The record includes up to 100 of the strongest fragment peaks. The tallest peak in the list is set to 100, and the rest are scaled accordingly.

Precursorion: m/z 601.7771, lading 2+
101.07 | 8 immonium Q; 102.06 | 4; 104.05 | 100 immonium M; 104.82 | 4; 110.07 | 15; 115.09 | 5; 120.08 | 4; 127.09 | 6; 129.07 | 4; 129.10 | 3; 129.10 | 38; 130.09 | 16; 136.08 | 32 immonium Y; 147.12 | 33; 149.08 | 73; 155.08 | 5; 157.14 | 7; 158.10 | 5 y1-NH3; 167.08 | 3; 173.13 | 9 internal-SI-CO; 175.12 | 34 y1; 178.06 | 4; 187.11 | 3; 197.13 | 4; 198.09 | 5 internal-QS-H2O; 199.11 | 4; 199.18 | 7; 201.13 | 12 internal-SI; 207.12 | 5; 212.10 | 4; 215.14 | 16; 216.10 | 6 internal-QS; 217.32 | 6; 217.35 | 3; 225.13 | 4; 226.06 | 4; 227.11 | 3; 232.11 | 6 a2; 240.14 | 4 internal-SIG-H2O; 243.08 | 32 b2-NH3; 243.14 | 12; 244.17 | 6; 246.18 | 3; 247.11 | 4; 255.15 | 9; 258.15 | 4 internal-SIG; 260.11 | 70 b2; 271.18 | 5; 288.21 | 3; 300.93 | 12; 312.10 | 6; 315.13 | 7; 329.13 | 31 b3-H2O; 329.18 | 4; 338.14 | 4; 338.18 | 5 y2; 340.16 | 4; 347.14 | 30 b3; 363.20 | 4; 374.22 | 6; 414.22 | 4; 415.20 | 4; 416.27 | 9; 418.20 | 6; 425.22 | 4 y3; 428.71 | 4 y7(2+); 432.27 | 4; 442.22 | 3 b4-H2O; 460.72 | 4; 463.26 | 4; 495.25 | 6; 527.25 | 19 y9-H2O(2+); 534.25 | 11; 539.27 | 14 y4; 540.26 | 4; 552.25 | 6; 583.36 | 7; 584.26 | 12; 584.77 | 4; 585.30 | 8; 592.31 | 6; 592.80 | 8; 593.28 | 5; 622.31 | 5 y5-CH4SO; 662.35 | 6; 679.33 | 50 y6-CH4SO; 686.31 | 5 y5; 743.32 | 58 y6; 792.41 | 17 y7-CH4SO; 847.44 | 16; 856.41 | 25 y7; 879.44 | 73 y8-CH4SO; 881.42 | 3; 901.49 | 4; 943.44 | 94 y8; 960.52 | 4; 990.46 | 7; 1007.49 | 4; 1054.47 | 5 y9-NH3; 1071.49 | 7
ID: MQSIGM(ox)NSYR
Probability correct: 0.99
Formula: C48H79N15O17S2
Precursor error: +14.7 ppm
Cleavages seen: 8 of 9
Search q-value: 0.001
Neutral mass: 1201.540 Da
Residues the ladder does not order: M1-Q2

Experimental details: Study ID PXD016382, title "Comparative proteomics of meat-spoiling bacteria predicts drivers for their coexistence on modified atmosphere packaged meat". Sample details: material: bacterial cells; medium: meat simulation medium; time: exponential growth phase. Proteins were cut into peptides with trypsin. For these measurements the instrument was Q Exactive HF-X and fragmentation was done by HCD.